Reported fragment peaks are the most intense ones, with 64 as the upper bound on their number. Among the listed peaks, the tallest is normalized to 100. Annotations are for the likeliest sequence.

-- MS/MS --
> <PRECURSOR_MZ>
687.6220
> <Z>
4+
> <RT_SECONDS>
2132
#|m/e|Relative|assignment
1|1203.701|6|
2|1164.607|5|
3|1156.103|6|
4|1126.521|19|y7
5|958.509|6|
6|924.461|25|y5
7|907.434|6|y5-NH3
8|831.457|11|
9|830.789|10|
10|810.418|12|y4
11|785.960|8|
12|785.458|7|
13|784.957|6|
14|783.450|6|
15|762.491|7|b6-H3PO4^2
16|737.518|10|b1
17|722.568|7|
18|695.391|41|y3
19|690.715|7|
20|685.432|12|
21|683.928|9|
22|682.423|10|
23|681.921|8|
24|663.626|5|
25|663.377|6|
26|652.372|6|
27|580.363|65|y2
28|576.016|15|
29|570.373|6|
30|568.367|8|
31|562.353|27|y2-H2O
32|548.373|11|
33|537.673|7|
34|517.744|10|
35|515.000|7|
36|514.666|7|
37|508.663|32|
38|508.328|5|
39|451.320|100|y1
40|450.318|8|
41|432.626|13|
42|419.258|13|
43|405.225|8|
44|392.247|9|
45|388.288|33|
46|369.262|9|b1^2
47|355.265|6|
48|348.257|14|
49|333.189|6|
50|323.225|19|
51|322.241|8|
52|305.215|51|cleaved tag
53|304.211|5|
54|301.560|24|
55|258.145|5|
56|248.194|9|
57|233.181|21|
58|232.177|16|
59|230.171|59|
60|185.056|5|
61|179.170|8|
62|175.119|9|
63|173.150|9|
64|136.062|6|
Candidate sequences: {"[TMTpro]-K[TMTpro]K[TMTpro]GS[Phospho]LDSDNDDEK[TMTpro]": "secure"}
Modifications: a TMTpro tag on the N-terminus, a TMTpro tag on K1, a TMTpro tag on K2, phosphorylation on S4 and a TMTpro tag on K13; Monoisotopic mass: 2746.4532 Da; Matched intensity: 40%; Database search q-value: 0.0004; Source protein: Anion exchange protein (Slc4a4, E9Q8N8); Species: Mus musculus; Observed mass: 2746.459 Da; Order not fixed by the main ion series: K2-D6, S7-D8

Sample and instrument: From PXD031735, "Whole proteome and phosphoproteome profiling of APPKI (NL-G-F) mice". The sample was taken from Mus musculus. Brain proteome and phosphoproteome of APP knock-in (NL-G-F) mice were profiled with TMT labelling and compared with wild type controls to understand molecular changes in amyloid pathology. The sample: material: brain. Protein cleavage by trypsin. For these measurements the instrument was Q Exactive HF and fragmentation was done by HCD.